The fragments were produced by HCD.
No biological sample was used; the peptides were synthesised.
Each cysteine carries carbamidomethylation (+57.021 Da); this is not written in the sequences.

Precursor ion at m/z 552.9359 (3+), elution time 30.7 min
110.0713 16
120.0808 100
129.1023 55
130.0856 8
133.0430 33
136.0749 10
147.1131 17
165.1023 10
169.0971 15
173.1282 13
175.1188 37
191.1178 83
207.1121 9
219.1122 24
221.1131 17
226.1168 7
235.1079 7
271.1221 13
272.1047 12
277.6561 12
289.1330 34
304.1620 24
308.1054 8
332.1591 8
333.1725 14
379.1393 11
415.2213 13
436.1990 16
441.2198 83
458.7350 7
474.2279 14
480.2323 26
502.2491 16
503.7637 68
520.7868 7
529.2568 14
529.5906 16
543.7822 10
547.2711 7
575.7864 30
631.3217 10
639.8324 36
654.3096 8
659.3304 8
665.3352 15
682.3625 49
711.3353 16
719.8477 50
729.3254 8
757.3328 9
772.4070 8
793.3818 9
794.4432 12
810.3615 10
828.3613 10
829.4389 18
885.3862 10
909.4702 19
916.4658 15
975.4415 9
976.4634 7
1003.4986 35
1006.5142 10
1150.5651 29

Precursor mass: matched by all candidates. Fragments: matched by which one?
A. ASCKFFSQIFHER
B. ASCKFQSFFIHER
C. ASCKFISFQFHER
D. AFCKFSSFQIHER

D: AFCKFSSFQIHER.

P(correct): 99%
Annotated peaks: imm(F) at 120.0808, a(2) at 191.1178, y(3) at 441.2198, y(11) 2+ at 719.8477, y(5) at 682.3625, y(1) at 175.1188, y(10) 2+ at 639.8324, y(8) at 1003.4986, int(CK) at 289.1330, imm(C(cam)) at 133.0430, y(9) 2+ at 575.7864, y(9) at 1150.5651, y(11) 3+ at 480.2323, y(2) at 304.1620, b(2) at 219.1122, y(6) at 829.4389, y(3) 2+ at 221.1131, imm(H) at 110.0713, y(11)-NH3 2+ at 711.3353, y(12) 3+ 13C at 529.5906, y(8) 2+ at 502.2491, int(FCK) at 436.1990, y(7) at 916.4658, y(5)-NH3 at 665.3352, y(5)-NH3 2+ at 333.1725, y(12) 3+ at 529.2568, y(6) 2+ at 415.2213, y(4) 2+ at 277.6561, b(3) at 379.1393, b(7) at 828.3613, y(10)-NH3 2+ at 631.3217, b(7)-H2O at 810.3615, int(FS-CO) at 207.1121, y(12) 2+ at 793.3818, b(8) at 975.4415, int(FC) at 308.1054, b(5) at 654.3096, y(7) 2+ at 458.7350, int(FS) at 235.1079